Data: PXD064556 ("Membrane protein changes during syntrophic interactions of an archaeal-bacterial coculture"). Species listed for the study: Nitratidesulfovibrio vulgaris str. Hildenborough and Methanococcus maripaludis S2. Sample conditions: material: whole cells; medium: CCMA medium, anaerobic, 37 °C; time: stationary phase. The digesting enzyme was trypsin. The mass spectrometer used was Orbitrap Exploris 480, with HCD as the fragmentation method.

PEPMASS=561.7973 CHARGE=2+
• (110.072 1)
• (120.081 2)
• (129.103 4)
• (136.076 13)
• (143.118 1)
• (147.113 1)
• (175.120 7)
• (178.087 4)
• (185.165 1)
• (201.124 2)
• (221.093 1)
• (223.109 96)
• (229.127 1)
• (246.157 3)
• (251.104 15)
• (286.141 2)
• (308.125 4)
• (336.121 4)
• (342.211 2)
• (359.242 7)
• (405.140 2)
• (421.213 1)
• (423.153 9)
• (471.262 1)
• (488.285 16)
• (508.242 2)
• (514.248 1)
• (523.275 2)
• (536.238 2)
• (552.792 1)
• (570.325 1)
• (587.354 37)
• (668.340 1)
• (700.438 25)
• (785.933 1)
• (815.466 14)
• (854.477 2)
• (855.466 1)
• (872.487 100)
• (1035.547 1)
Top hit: SYGDIVELAR 0.99
Formula: C49H79N13O17; Monoisotopic mass: 1121.5717 Da; Precursor mass error: +7.4 ppm; Share of listed intensity explained: 94%; Cleavages seen: 9 of 9; Source protein: Peptidase, M24 family (DVU_1000, Q72DC9); Protein positions: 87-96; Organism: Nitratidesulfovibrio vulgaris; Neutral mass: 1121.580 Da; Stretches of unproven order: none
Peak assignments: 175.120 y1, 246.157 y2, 359.242 y3, 488.285 y4, 587.354 y5, 700.438 y6, 815.466 y7, 872.487 y8, 1035.547 y9, 251.104 b2, 308.125 b3, 423.153 b4, 536.238 b5, 342.211 y3-NH3, 471.262 y4-NH3, 570.325 y5-NH3, 854.477 y8-H2O, 855.466 y8-NH3, 405.140 b4-H2O, 223.109 a2, 508.242 a5, 552.792 precursor-H2O++, 221.093 int. YG, 286.141 int. GDI, 336.121 int. YGD, 136.076 imm(Y)